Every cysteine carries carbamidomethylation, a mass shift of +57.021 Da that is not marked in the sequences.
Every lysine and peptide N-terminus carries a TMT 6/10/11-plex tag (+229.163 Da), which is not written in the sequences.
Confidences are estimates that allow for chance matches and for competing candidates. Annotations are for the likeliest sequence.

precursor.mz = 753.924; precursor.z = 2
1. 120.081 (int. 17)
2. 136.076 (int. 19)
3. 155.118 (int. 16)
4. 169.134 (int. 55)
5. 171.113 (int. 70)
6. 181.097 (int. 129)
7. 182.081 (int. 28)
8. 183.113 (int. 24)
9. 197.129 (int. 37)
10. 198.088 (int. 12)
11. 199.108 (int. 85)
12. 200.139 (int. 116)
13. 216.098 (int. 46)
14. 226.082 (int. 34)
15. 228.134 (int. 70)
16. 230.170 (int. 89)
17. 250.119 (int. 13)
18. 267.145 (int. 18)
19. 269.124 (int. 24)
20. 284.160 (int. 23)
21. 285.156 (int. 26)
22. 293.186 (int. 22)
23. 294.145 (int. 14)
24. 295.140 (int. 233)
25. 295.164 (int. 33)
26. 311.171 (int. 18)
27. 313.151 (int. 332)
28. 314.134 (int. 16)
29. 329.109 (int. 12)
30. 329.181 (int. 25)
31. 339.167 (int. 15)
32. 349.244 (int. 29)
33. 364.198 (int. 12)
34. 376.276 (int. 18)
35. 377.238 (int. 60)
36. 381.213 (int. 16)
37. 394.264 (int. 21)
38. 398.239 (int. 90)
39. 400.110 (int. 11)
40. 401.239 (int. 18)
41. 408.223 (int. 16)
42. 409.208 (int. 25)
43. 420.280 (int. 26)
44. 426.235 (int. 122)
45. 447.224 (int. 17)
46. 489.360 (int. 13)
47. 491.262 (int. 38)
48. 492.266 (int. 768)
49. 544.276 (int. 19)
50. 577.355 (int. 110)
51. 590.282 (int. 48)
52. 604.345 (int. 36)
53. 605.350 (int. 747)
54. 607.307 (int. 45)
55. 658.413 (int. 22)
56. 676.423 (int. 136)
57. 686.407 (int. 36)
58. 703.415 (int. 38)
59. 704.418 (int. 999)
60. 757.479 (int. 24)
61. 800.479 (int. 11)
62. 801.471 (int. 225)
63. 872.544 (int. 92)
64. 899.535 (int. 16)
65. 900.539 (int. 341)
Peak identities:
182.08,y1
295.16,y2
409.21,y3
607.31,y5
377.24,b1
492.27,b2
605.35,b3
704.42,b4
801.47,b5
900.54,b6
590.28,y5-NH3
686.41,b4-H2O
349.24,a1
577.36,a3
676.42,a4
872.54,a6
169.13,int(VP-CO)
171.11,int(PT-CO)
181.10,int(PT-H2O)
197.13,int(VP)
198.09,int(TN-H2O)
199.11,int(PT)
200.14,int(NL-CO)
216.10,int(TN)
228.13,int(NL)
295.14,int(PTN-H2O)
311.17,int(TNL-H2O)
313.15,int(PTN)
329.18,int(TNL)
426.24,int(PTNL)
120.08,F immonium
136.08,Y immonium
230.17,tag ion
Candidates, best first: {"FDLVPVPTNLY": 0.99}
Chemical formula: C70[13C]4H112N13[15N]O19; Monoisotopic mass: 1505.8333 Da; Bond coverage: 9 of 10; Protein match: Gelsolin (GSN, P06396); Residues: 76-86; Stretches of unproven order: P7-T8

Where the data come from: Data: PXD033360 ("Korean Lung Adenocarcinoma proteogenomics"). Source species: Homo sapiens. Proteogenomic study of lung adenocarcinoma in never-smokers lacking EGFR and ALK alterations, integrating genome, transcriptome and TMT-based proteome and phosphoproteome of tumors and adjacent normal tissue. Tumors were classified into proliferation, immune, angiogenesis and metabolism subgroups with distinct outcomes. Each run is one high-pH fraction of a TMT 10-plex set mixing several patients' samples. Cryo-pulverized tissue lysed in 8 M urea, reduced, alkylated, LysC/trypsin digested, TMT 10-plex labelled, high-pH reversed-phase fractionated (24 fractions), nanoLC C18 50 cm, 180 min gradient, Q Exactive DDA HCD. Sample details: material: lung tissue; clinical group: never-smoker lung adenocarcinoma without EGFR or ALK alteration; extract: tryptic peptides, high-pH reversed-phase fraction, global proteome; fraction: 16. Enzyme: trypsin. The peptide ions were fragmented by HCD; the mass spectrometer was Q Exactive.